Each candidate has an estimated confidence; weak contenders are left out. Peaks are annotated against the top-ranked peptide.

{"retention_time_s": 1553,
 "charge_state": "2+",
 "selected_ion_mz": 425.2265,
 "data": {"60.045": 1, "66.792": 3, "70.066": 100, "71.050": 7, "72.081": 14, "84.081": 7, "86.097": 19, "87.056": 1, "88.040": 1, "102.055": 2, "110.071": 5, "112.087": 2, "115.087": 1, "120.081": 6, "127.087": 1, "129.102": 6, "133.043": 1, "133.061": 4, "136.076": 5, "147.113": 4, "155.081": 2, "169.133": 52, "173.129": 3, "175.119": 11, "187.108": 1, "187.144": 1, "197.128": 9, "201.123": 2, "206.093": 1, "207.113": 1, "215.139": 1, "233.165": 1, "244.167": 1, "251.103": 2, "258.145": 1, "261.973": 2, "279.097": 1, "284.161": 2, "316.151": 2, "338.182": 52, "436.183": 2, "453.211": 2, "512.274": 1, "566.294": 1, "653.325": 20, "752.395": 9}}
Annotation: 60.045 -> S immonium, 70.066 -> P immonium, 72.081 -> V immonium, 86.097 -> L/I immonium, 88.040 -> D immonium, 112.087 -> R-NH3 immonium, 136.076 -> Y immonium, 169.133 -> a2, 173.129 -> int. SI-CO, 175.119 -> y1, 187.108 -> int. VS, 197.128 -> b2, 201.123 -> int. SI, 251.103 -> int. DY-CO, 279.097 -> int. DY, 284.161 -> b3, 316.151 -> int. SID, 338.182 -> y2, 436.183 -> y3-NH3, 453.211 -> y3, 512.274 -> b5, 566.294 -> y4, 653.325 -> y5, 752.395 -> y6
Matches:
  PVSIDYR (99%)
Formula: C38H60N10O12
Share of listed intensity explained: 84%
Stretches of unproven order: none

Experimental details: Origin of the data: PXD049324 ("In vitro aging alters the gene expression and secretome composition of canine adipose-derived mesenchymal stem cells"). Sampled organism(s): Canis lupus familiaris. The study asks how in vitro aging (serial passaging) of canine adipose-derived mesenchymal stem cells changes their gene expression and secretome. Conditioned serum-free medium was collected from cells of six donors at passages 3 and 6 and analysed by LC-MS/MS proteomics. Sample conditions: strain: adipose-derived mesenchymal stem cells; material: secretome (conditioned culture medium); health: healthy donor; medium: serum-free DMEM low glucose, 48 h; extract: TCA/deoxycholate protein precipitation, trypsin digest. Protease for the digest: trypsin. Instrument of acquisition: Q Exactive Plus.